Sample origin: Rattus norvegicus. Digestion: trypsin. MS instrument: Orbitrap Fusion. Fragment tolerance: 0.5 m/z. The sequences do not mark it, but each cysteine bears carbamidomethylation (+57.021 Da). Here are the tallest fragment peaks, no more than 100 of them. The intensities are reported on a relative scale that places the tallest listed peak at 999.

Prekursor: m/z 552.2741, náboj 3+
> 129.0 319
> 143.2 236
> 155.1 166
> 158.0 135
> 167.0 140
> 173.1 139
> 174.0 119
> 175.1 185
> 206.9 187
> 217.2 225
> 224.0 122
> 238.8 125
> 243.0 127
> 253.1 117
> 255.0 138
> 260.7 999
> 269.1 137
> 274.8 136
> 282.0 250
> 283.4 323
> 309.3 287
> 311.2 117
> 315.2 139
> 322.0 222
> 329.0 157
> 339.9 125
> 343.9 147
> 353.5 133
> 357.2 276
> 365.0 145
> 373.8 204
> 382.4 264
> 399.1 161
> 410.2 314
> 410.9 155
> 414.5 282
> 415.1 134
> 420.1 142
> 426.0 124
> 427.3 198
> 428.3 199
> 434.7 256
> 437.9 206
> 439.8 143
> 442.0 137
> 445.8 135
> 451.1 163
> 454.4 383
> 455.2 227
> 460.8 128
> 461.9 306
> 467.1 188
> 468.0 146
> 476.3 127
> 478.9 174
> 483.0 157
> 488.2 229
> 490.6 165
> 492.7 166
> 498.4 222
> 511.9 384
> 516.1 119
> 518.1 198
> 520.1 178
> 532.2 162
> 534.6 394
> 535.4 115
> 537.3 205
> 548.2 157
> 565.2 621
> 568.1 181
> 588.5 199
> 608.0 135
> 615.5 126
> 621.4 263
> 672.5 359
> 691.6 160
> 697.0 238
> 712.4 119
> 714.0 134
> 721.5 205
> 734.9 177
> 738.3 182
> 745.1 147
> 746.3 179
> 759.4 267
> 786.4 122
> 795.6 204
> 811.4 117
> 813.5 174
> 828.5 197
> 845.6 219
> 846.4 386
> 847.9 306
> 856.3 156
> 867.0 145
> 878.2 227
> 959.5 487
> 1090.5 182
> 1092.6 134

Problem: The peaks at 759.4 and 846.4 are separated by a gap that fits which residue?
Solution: Observed difference: 87.0. Matching residue: serine (S). Residue mass: 87.0.

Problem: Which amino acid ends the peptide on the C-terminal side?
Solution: R, arginine.

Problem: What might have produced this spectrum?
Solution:
#1 KGGNAHMISSSSVHSR - 0.99

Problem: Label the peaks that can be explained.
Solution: y1 at 175.1, b6^2 at 283.4, b4 at 357.2, y11^3 or b5-H2O at 410.2, b5 at 428.3, y4 at 498.4, b6 at 565.2, y6 at 672.5, y7 at 759.4, y8 at 846.4, y9 at 959.5, y10 at 1090.5

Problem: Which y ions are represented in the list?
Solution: y1, y4, y6, y7, y8, y9 and y10.

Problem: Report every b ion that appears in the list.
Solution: b4, b5 and b6.